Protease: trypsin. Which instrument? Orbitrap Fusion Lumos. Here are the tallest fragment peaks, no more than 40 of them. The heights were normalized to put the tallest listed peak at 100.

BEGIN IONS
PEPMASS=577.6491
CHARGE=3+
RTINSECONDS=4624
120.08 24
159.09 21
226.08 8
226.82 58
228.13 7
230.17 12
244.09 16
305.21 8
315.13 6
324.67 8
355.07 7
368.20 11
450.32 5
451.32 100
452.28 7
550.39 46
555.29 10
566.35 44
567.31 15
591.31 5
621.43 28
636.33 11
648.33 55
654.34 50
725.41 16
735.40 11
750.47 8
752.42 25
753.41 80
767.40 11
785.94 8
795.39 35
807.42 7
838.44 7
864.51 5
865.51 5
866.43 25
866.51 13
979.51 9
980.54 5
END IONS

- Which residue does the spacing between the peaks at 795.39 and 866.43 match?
  Delta = 71.04; match: alanine (A) (residue mass 71.04).

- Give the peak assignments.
  451.32 (y1 +K[TMTpro]), 566.35 (y2 +D), 752.42 (y3 +W), 865.51 (y4 +L), 591.31 (b3 +[TMTpro]-DNG), 648.33 (b4 +G), 795.39 (b5 +F), 866.43 (b6 +A), 979.51 (b7 +L), 735.40 (y3-NH3), 368.20 (y3-NH3 2+), 767.40 (a5), 838.44 (a6), 120.08 (imm. F), 159.09 (imm. W), 305.21 (tag ion)

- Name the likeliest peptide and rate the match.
  [TMTpro]-DNGGFALWDK[TMTpro] - confident, 99%
Likely interfering peptide: [TMTpro]-FDSVLNEAVK[TMTpro] [z=3] - 550.39 (y2), 567.31 (b2), 621.43 (y3), 654.34 (b3), 750.47 (y4), 753.41 (b4), 864.51 (y5)